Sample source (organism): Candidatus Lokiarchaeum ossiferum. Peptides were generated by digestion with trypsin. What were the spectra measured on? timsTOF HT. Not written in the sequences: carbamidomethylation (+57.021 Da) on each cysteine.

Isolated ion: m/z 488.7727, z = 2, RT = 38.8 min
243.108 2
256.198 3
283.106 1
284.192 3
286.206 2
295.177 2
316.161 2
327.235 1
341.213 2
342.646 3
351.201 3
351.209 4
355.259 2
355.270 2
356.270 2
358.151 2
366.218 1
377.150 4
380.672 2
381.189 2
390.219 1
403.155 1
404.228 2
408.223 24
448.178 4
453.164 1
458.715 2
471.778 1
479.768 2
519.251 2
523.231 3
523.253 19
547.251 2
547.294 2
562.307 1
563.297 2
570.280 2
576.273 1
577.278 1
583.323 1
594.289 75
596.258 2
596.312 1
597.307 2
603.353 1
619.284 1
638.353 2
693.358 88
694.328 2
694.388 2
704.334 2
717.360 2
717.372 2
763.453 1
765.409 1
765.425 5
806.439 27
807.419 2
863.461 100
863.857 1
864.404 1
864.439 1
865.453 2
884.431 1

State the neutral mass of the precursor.
It comes to 975.531 Da, via (m/z − 1.00728) × 2.

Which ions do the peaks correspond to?
y3 +GFK = 351.20 | y4 +G = 408.22 | y5 +D = 523.25 | y6 +A = 594.29 | y7 +V = 693.36 | y8 +L = 806.44 | y9 +G = 863.46 | b3 +IGL = 284.19 | y6-18 = 576.27 | a3 = 256.20 | prec-18^2 = 479.77

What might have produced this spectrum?
IGLVADGGFK [secure, 99%]

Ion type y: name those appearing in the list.
y3, y4, y5, y6, y7, y8 and y9.

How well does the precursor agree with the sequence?
Error -8.3 ppm vs. calculated m/z 488.7767.

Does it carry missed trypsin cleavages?
It has none.

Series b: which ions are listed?
b3.